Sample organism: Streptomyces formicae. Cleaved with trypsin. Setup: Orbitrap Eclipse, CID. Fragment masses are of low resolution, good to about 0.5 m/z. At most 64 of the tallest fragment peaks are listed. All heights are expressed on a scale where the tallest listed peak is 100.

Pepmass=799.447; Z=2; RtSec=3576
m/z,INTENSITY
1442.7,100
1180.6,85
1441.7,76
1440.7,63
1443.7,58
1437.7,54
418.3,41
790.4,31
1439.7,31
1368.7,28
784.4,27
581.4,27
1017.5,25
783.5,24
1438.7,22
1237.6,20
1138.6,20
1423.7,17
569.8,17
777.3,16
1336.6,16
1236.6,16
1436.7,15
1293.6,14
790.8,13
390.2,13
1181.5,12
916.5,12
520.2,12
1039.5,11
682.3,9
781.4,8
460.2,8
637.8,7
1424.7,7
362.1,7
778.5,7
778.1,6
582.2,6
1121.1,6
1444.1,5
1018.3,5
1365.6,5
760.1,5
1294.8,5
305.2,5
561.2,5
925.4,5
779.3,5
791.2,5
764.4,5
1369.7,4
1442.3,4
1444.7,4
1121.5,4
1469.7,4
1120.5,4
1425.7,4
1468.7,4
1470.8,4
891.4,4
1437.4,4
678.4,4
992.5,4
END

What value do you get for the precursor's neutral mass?
1596.879 Da; that is (m/z − 1.00728) times 2.

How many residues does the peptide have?
Length: 11 residues.

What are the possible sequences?
(tmtpro)-LYTDQNVVVSR
Chance of being right: 99%

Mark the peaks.
a1	390.2
b1	418.3
y4	460.2
b2	581.4
b3	682.3
y7-H2O	783.5
y7-NH3	784.4
parent-H2O++	790.4
y8	916.5
b5	925.4
y9	1017.5
y9 13C	1018.3
b6	1039.5
b7-H2O	1120.5
b7-NH3	1121.5
b7	1138.6
y10	1180.6
y10 13C	1181.5
b8	1237.6
b9	1336.6
b10	1423.7
b10 13C	1424.7

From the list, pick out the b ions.
b1, b2, b3, b5, b6, b7, b8, b9 and b10.

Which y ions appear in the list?
y4, y8, y9 and y10.

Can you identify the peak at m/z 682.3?
At m/z 682.3: b3, corresponding to the first 3 residues (LYT), charge 1+.